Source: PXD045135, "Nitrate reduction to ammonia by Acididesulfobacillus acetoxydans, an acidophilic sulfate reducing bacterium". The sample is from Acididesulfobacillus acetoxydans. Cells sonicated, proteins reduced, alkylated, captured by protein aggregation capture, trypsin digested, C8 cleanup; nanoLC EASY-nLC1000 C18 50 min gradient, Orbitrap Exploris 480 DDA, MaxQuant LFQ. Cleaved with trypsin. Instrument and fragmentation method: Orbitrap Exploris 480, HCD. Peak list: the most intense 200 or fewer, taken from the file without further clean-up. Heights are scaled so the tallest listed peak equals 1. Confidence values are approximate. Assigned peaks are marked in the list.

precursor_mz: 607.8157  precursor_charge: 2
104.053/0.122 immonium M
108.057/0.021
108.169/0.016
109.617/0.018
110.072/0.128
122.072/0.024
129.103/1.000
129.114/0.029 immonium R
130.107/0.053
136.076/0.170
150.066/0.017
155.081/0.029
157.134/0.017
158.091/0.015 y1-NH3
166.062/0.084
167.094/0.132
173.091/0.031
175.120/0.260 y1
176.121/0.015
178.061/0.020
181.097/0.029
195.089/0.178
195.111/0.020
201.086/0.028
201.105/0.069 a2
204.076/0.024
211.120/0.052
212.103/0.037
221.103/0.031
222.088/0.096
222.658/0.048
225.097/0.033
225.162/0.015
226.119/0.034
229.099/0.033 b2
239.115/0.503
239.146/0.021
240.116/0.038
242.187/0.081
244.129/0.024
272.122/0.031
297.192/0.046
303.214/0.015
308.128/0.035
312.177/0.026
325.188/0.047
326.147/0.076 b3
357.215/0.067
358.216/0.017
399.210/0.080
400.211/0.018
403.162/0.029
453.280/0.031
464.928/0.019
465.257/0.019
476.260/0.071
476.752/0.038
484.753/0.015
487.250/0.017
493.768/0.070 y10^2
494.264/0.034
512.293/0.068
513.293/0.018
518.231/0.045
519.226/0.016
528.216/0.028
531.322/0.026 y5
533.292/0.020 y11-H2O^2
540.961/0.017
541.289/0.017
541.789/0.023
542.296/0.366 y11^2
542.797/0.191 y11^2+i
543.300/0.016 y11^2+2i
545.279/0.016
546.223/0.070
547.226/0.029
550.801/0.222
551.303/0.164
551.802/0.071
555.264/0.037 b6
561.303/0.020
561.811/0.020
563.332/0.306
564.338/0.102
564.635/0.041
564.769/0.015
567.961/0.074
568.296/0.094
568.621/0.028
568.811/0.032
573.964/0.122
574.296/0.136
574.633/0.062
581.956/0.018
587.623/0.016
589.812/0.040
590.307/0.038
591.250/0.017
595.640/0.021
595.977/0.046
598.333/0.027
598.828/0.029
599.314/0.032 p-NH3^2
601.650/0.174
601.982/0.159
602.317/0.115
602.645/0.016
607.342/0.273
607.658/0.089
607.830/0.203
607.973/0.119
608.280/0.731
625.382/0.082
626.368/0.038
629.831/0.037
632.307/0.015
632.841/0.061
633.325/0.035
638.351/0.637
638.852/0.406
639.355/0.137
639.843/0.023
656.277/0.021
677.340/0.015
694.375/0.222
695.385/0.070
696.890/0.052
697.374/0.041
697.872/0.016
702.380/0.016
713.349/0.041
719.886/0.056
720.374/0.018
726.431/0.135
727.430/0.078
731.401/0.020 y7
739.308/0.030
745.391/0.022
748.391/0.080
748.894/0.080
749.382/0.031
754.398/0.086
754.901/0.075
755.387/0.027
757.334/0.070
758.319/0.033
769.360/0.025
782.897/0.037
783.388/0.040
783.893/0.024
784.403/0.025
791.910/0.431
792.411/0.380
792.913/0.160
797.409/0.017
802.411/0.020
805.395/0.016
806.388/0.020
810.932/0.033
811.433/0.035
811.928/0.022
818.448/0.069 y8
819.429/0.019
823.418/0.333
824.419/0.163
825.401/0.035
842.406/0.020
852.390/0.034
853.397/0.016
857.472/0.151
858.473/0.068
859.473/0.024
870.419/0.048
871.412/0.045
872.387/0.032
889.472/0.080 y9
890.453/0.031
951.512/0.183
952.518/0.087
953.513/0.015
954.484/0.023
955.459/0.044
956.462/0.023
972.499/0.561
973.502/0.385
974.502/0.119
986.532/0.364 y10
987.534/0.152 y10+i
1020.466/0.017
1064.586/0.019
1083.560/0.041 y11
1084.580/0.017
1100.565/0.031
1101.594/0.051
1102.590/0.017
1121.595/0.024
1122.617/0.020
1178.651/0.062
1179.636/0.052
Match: MPPASAEGTVVR
Reliability: fairly confident, 90%
Modifications: none
Formula: C51H87N15O17S
Calculated monoisotopic mass: 1213.6125 Da
Precursor error: +3.6 ppm
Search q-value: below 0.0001
Source protein: Lon protease (lon, A0A8S0WDQ5)
Residues: 278-289
Protein's organism: Acididesulfobacillus acetoxydans
Precursor neutral mass: 1213.617 Da
Probable co-eluting peptide: IKDMTLLSHR, 2+, precursor 607.34. Ions: b2 242.187, y2 312.177, b3 357.215, y3 399.210, y4 512.293, y5 625.382, y6 726.431, y7 857.472, y8 972.499